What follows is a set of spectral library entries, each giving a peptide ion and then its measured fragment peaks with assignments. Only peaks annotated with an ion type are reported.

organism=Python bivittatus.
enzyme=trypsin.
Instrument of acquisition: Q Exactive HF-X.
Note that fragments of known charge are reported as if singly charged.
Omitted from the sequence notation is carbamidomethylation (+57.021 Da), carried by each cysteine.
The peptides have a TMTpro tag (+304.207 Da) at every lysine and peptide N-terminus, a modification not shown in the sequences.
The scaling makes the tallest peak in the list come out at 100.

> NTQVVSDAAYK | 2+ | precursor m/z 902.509
305.214[8%] "tag ion"
391.262[2%] "a(1)"
419.257[14%] "b(1)"
451.320[22%] "y(1)"
492.310[2%] "a(2)"
520.305[8%] "b(2)"
614.383[17%] "y(2)"
620.368[3%] "a(3)"
630.353[2%] "b(3)-18"
648.364[21%] "b(3)"
685.420[10%] "y(3)"
719.437[5%] "a(4)"
747.432[26%] "b(4)"
756.458[21%] "y(4)"
818.506[2%] "a(5)"
829.476[1%] "b(5)-17"
846.500[23%] "b(5)"
933.535[5%] "b(6)"
958.517[20%] "y(6)"
1030.554[1%] "b(7)-18"
1031.540[1%] "b(7)-17"
1048.559[21%] "b(7)"
1057.585[15%] "y(7)"
1119.596[11%] "b(8)"
1156.655[6%] "y(8)"
1190.634[13%] "b(9)"
1284.711[3%] "y(9)"
1325.702[2%] "a(10)"
1353.697[6%] "b(10)"
1385.768[4%] "y(10)"
1804.010[100%] "p"
Estimated probability: 99%

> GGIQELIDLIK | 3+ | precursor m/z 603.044
305.214[13%] "tag ion"
362.235[3%] "b(1)"
388.251[3%] "y(4)-17^2+"
419.257[22%] "b(2)"
451.320[100%] "y(1)"
504.347[3%] "a(3)"
532.342[17%] "b(3)"
564.404[25%] "y(2)"
643.373[5%] "b(4)-17"
660.400[4%] "b(4)"
677.487[4%] "y(3)"
761.447[2%] "a(5)"
771.433[5%] "b(5)-18"
789.443[24%] "b(5)"
902.525[3%] "b(6)"
Estimated probability: 99%